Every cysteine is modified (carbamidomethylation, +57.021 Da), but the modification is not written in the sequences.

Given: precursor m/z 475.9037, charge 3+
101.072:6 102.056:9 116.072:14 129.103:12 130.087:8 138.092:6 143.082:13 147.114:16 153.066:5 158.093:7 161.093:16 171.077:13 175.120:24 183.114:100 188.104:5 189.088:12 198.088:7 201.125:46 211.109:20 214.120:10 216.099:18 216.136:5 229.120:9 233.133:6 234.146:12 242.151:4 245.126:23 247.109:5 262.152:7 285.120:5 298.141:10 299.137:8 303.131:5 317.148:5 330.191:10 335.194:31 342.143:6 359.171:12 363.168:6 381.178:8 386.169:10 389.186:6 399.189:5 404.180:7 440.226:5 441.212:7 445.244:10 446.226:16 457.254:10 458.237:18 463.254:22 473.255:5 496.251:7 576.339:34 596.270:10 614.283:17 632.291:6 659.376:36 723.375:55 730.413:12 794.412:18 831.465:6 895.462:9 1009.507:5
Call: EVSTNTAM(ox)IQTSK (confidence 0.99)
Share of listed intensity explained: 63%
Protein: Keratin, type I cytoskeletal 13 (KRT13, P13646)
Location: 306-318
Species: Homo sapiens
Observed mass: 1424.689 Da
Order taken from the database: E1-V2, S3-T4
What each peak is: 723.375 y6, 201.125 a2, 659.376 y6-CH4SO, 576.339 y5, 335.194 y3, 463.254 y4, 211.109 b2-H2O, 794.412 y7, 216.099 int. TN, 614.283 b6-H2O, 446.226 y4-NH3, 147.114 y1, 161.093 int. ST-CO, 171.077 int. ST-H2O, 234.146 y2, 189.088 int. ST, 730.413 y7-CH4SO, 129.103 y1-H2O, 298.141 b3-H2O, 445.244 y4-H2O, 102.056 a1, 895.462 y8, 229.120 b2, 299.137 int. TNT-H2O, 130.087 y1-NH3, 496.251 y9-H2O 2+, 404.180 int. STNT, 198.088 int. TN-H2O, 831.465 y8-CH4SO, 632.291 b6, 101.072 imm Q, 389.186 int. M(ox)IQ, 188.104 int. TN-CO, 317.148 int. TNT, 399.189 b4-H2O, 1009.507 y9, 285.120 int. STN-H2O, 303.131 int. STN, 216.136 y2-H2O, 242.151 int. IQ

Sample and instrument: The biological source of the sample is Homo sapiens. Sample details: material: saliva; clinical group: healthy. The protease here was trypsin. The spectra were recorded with HCD fragmentation.